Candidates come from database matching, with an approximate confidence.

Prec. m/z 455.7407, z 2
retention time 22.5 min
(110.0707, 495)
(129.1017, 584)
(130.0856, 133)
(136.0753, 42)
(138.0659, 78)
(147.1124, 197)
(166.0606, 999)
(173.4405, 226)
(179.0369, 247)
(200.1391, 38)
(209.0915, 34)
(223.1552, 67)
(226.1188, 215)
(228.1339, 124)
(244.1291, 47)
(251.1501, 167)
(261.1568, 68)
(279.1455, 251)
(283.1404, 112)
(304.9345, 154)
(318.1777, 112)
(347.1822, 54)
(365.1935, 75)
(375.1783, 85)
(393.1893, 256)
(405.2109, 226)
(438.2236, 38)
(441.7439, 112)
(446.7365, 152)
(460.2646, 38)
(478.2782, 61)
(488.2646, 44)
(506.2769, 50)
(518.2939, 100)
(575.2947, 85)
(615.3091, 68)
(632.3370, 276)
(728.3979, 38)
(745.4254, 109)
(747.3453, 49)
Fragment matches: {"y1 +K": 147.11, "y2 +N": 261.16, "y3 +G": 318.18, "y4 +S": 405.21, "y5 +L": 518.29, "y6 +N": 632.34, "y7 +L": 745.43, "b1 +(fo)-H": 166.06, "b2 +L": 279.15, "b3 +N": 393.19, "b4 +L": 506.28, "y1-H2O": 129.10, "y1-NH3": 130.09, "y2-NH3": 244.13, "y6-NH3": 615.31, "y7-NH3": 728.40, "b3-H2O": 375.18, "b4-H2O": 488.26, "b5-H2O": 575.29, "b7-NH3": 747.35, "a1": 138.07, "a2": 251.15, "a3": 365.19, "a4": 478.28, "parent-H2O²⁺": 446.74, "int LN-CO": 200.14, "int LN": 228.13, "imm H": 110.07}
Likeliest peptide: (fo)-HLNLSGNK
Chance of being right: 90%
Other candidates: n/a
Elemental formula: C38H63N13O13
Theoretical neutral mass: 909.4668 Da
Error: +0.0 ppm
Explained intensity: 79%
Bonds covered: 7 of 7
Order taken from the database: none

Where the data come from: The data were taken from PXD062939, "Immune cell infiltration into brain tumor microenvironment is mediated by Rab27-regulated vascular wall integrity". Taxon: Mus musculus. Conditions of this sample: genotype: Rab27a/b double heterozygous; time: 3 months of age. The sample was digested using trypsin. Instrument: Orbitrap Fusion.